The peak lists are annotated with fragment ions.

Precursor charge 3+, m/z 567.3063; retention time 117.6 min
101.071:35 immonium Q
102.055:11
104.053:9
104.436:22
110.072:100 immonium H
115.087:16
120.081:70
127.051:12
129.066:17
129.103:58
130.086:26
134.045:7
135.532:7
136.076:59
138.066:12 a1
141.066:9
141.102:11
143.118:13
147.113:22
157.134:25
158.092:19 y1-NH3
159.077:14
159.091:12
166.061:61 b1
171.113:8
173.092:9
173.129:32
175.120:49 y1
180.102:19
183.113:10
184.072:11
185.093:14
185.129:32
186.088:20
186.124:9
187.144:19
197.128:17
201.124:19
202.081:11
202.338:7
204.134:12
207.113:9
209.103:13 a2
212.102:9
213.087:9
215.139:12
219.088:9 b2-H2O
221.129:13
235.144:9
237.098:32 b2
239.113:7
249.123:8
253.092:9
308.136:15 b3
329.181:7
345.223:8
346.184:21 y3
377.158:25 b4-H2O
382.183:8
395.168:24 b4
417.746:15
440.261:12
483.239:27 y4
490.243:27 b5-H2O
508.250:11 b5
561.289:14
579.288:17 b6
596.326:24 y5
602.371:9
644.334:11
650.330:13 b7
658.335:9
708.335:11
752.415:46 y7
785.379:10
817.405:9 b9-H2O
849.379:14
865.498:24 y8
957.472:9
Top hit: (fo)-HAASLAAGQIGVLHGNR [strong]
Elemental formula: C72H118N26O22; Calculated monoisotopic mass: 1698.8914 Da; Precursor mass error: +3.3 ppm; Share of listed intensity explained: 41%; Cleavages seen: 13 of 16; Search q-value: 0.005; Protein: Tryptophan synthase beta chain (trpB, Q7WD04); Residues: 272-288; Precursor neutral mass: 1698.897 Da; Stretches of unproven order: G8-Q9, G11-V12, G15-N16

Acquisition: The sample was obtained from Bordetella bronchiseptica. Conditions of this sample: material: cells; medium: Stainer-Scholte medium. Protease for the digest: trypsin. Mass spectrometer used: Q Exactive.